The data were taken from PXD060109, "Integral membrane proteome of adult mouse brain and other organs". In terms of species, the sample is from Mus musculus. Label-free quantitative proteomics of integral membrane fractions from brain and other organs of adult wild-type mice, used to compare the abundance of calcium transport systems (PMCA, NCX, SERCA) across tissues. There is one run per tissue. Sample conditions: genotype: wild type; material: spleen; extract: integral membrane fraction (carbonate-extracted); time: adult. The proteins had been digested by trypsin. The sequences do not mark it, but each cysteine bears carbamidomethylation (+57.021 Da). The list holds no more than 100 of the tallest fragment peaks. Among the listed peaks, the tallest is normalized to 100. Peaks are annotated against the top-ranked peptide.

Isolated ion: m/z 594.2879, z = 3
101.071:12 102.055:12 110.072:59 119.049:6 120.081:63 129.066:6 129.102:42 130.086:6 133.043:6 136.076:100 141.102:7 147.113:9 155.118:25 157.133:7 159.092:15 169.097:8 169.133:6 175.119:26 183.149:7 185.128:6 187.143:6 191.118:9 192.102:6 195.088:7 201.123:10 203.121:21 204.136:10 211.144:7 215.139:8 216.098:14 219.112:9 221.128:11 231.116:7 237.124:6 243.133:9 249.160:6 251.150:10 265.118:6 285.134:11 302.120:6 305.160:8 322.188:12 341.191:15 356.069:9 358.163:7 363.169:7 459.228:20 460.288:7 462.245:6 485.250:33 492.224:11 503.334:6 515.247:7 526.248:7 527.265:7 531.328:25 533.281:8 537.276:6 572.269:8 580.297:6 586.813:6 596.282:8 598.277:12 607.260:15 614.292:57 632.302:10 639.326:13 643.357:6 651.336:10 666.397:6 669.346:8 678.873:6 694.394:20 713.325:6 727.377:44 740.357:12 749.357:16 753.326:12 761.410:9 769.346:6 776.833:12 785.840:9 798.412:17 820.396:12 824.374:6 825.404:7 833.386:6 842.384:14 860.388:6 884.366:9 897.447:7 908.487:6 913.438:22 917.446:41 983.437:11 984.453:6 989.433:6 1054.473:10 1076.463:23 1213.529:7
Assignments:
mz,ion
175.119,y1 +R
322.188,y2 +F
485.250,y3 +Y
243.133,y3++
614.292,y4 +E
727.377,y5 +L
798.412,y6 +A
913.438,y7 +D
231.116,b2 +VM
515.247,b4 +FH
572.269,b5 +G
740.357,b7 +PA
983.437,b9 +QD
492.224,b9++
1054.473,b10 +A
305.160,y2-NH3
596.282,y4-H2O
203.121,a2
141.102,internal PA-CO
157.133,internal AL-CO
169.097,internal PA
185.128,internal AL
195.088,internal HG
285.134,internal FH
101.071,Q immonium
102.055,E immonium
110.072,H immonium
120.081,F immonium
136.076,Y immonium
Rank 1: VMFHGPAQDALEYFR (prob. 99%)
Modifications: none
Formula: C82H117N21O22S
Matched intensity: 46%
Bonds covered: 11 of 14
Residues the ladder does not order: V1-M2, F3-H4, P6-A7
Looks chimeric with: KLAFAYLEDLHSEFDEQHGK (4+), giving y1 147.113, y2 204.136, y3 341.191, b4 460.288, b5 531.328, b6 694.394, y6 713.325, y7 860.388, y8 989.433, y9 1076.463, y10 1213.529